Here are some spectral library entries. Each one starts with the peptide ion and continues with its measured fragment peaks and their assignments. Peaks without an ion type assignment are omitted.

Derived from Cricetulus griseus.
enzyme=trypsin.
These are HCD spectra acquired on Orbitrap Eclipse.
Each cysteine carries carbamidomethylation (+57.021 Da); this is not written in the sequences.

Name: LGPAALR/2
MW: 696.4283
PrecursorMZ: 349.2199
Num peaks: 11
86.096 999 immonium L/I
112.087 19 immonium R-NH3
143.117 34 a2
171.113 33 b2
175.119 176 y1
264.168 127 y5^2
359.241 19 y3
430.279 30 y4
527.329 34 y5
567.323 51 y6-NH3
584.350 226 y6
Confidence in the match: 0.95

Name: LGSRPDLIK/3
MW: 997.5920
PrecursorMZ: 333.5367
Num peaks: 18
129.102 588 y1-H2O
130.086 394 y1-NH3
143.117 34 a2
147.112 687 y1
171.113 50 b2
187.143 138 y3^2
260.196 94 y2
301.162 60 internal GSR
326.170 44 internal PDL
373.281 71 y3
414.747 93 y7^2
434.255 57 y8-H2O^2
443.260 999 y8^2
585.359 35 y5
598.329 55 a6
626.323 702 b6
711.411 127 a7
739.405 388 b7
Confidence in the match: 0.99